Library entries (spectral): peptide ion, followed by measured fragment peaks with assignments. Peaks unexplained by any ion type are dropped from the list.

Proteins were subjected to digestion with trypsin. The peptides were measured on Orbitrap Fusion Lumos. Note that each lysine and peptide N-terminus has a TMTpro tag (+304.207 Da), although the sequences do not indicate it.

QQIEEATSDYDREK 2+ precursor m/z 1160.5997
moz: 305.214 | h: 195 | id: intact tag
moz: 405.277 | h: 168 | id: a1
moz: 433.272 | h: 795 | id: b1
moz: 451.320 | h: 115 | id: y1
moz: 561.331 | h: 606 | id: b2
moz: 646.419 | h: 148 | id: a3
moz: 674.415 | h: 369 | id: b3
moz: 736.463 | h: 999 | id: y3
moz: 803.458 | h: 345 | id: b4
moz: 932.501 | h: 318 | id: b5
moz: 1003.536 | h: 178 | id: b6
moz: 1014.552 | h: 842 | id: y5
moz: 1151.594 | h: 142 | id: p-H2O²⁺
moz: 1152.093 | h: 838 | id: p-NH3²⁺
moz: 1216.612 | h: 137 | id: y7
moz: 1306.645 | h: 219 | id: b9
moz: 1317.662 | h: 142 | id: y8
moz: 1388.697 | h: 236 | id: y9
moz: 1389.698 | h: 261 | id: y9 M+1
moz: 1517.738 | h: 203 | id: y10
moz: 1518.740 | h: 234 | id: y10 M+1
moz: 1584.731 | h: 149 | id: b11
moz: 1585.735 | h: 190 | id: b11 M+1
moz: 1646.781 | h: 184 | id: y11
moz: 1647.783 | h: 328 | id: y11 M+1
moz: 1759.870 | h: 123 | id: y12
moz: 1760.868 | h: 212 | id: y12 M+1
moz: 1870.908 | h: 140 | id: y13-NH3
P(correct): 99%

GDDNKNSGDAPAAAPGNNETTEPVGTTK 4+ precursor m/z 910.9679
moz: 169.133 | h: 80 | id: int(PV-CO)
moz: 197.129 | h: 45 | id: int(PV)
moz: 383.167 | h: 93 | id: int(PGNN)
moz: 444.777 | h: 57 | id: y6-H2O²⁺
moz: 451.320 | h: 194 | id: y1
moz: 453.783 | h: 346 | id: y6²⁺
moz: 512.210 | h: 191 | id: int(PGNNE)
moz: 552.368 | h: 220 | id: y2
moz: 592.291 | h: 78 | id: b3
moz: 613.258 | h: 59 | id: int(PGNNET)
moz: 626.842 | h: 49 | id: b6²⁺
moz: 653.415 | h: 148 | id: y3
moz: 670.359 | h: 42 | id: b7²⁺
moz: 692.426 | h: 61 | id: y4-H2O
moz: 710.437 | h: 540 | id: y4
moz: 756.383 | h: 530 | id: b9²⁺
moz: 791.901 | h: 622 | id: b10²⁺
moz: 809.505 | h: 97 | id: y5
moz: 840.427 | h: 66 | id: b11²⁺
moz: 875.946 | h: 374 | id: b12²⁺
moz: 888.548 | h: 100 | id: y6-H2O
moz: 906.558 | h: 763 | id: y6
moz: 946.983 | h: 999 | id: b14²⁺
moz: 1035.601 | h: 50 | id: y7
moz: 1511.755 | h: 51 | id: b9
moz: 1582.797 | h: 53 | id: b10
P(correct): 99%

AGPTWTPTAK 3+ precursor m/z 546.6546
moz: 159.091 | h: 717 | id: immonium W
moz: 305.214 | h: 181 | id: intact tag
moz: 360.732 | h: 454 | id: y4²⁺
moz: 376.251 | h: 330 | id: b1
moz: 433.273 | h: 871 | id: b2
moz: 451.320 | h: 707 | id: y1
moz: 522.356 | h: 839 | id: y2
moz: 603.378 | h: 115 | id: a4
moz: 605.391 | h: 105 | id: y3-H2O
moz: 613.361 | h: 449 | id: b4-H2O
moz: 623.405 | h: 767 | id: y3
moz: 631.374 | h: 892 | id: b4
moz: 720.457 | h: 999 | id: y4
moz: 789.452 | h: 378 | id: a5
moz: 817.448 | h: 186 | id: b5
moz: 918.504 | h: 139 | id: b6
P(correct): 99%

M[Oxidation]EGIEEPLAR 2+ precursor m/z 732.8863
moz: 175.119 | h: 45 | id: y1
moz: 305.215 | h: 16 | id: intact tag
moz: 439.265 | h: 24 | id: y4-NH3
moz: 452.252 | h: 14 | id: b1
moz: 456.292 | h: 161 | id: y4
moz: 517.294 | h: 17 | id: b2-CH4SO
moz: 585.334 | h: 73 | id: y5
moz: 638.317 | h: 18 | id: b3
moz: 687.395 | h: 24 | id: b4-CH4SO
moz: 700.888 | h: 999 | id: p-CH4SO²⁺
moz: 751.399 | h: 19 | id: b4
moz: 816.442 | h: 47 | id: b5-CH4SO
moz: 884.481 | h: 71 | id: y8
moz: 945.483 | h: 78 | id: b6-CH4SO
moz: 995.519 | h: 18 | id: y9-H2O
moz: 1009.480 | h: 34 | id: b6
moz: 1013.528 | h: 46 | id: y9
P(correct): 99%

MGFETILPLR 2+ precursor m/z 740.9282
moz: 175.119 | h: 652 | id: y1
moz: 305.216 | h: 435 | id: intact tag
moz: 368.229 | h: 730 | id: y3-NH3
moz: 385.255 | h: 804 | id: y3
moz: 712.471 | h: 763 | id: y6
moz: 769.383 | h: 447 | id: b4
moz: 841.508 | h: 353 | id: y7
moz: 870.435 | h: 999 | id: b5
moz: 965.517 | h: 299 | id: b6-H2O
moz: 983.517 | h: 777 | id: b6
moz: 1045.598 | h: 613 | id: y9
moz: 1096.609 | h: 839 | id: b7
moz: 1306.719 | h: 603 | id: b9
P(correct): 99%